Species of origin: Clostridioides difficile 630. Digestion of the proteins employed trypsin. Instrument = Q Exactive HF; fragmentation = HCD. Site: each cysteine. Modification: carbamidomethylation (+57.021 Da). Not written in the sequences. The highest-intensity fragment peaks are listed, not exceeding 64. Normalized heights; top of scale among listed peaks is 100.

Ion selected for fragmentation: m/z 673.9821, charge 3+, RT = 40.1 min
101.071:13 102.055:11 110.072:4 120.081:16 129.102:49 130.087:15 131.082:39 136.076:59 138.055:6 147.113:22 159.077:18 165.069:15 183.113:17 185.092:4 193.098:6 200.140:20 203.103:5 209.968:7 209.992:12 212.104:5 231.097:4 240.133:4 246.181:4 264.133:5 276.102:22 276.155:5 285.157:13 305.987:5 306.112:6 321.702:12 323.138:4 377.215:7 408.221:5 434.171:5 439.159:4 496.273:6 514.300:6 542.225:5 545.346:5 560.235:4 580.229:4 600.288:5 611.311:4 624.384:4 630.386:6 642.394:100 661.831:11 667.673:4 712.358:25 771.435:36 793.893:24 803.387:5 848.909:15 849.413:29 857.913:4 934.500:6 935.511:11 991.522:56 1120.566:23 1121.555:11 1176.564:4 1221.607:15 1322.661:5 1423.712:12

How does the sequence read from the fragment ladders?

Precursor at m/z 673.9821 and 3+, hence neutral mass 2018.924 Da.

y series, reading in from the C-terminus, initial value water plus a proton (19.018):
y1 147.113: +128.095 = K
y2 276.155: +129.042 = E
y4 545.346: +269.191 = a gap that fits L/I + R (order open)
y5 642.394: +97.048 = P
y6 771.435: +129.041 = E
y7 934.500: +163.065 = Y
y8 991.522: +57.022 = G
y9 1120.566: +129.044 = E
y10 1221.607: +101.041 = T
y11 1322.661: +101.054 = T
y12 1423.712: +101.051 = T
Beyond the last y ion, up to the whole peptide (MH+): 596.22 = an unresolved gap

b series, N-terminal end first, starting from the mass of a proton (1.007):
b2 159.077: +158.070 = a gap that fits A + S, or G + T (order open)
b3 306.112: +147.035 = M(+15.99)
b4 434.171: +128.059 = Q

The complement of y 1423.712 lies 163.06 from b 434.171: Y

Reading, N- to C-terminus: <gap 158.070>M(+15.99)QYTTTEGYEP<gap 269.191>EK (unresolved stretches are given as masses).

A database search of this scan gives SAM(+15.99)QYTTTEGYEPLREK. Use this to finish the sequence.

- SA: calculated 158.069, observed 158.070
- LR: calculated 269.185, observed 269.191
The whole peptide comes to 2018.926 Da, against 2018.924 measured.

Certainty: 99%
Fragment ions: 642.394 y5; 136.076 Y immonium; 991.522 y8; 129.102 y1-H2O; 131.082 a2; 771.435 y6; 849.413 y14-NH3²⁺; 712.358 y12²⁺; 793.893 y13²⁺; 1120.566 y9; 276.102 int. M(+15.99)Q; 147.113 y1; 159.077 b2; 1221.607 y10; 130.087 y1-NH3; 848.909 y14-H2O²⁺; 101.071 Q immonium; 321.702 y5²⁺; 1423.712 y12; 661.831 y11²⁺; 102.055 E immonium; 377.215 y6-H2O²⁺; 934.500 y7; 306.112 b3; 203.103 int. TT; 276.155 y2; 1322.661 y11; 545.346 y4; 434.171 b4; 857.913 y14²⁺; 231.097 int. TE; 611.311 y10²⁺; 624.384 y5-H2O; 185.092 int. TT-H2O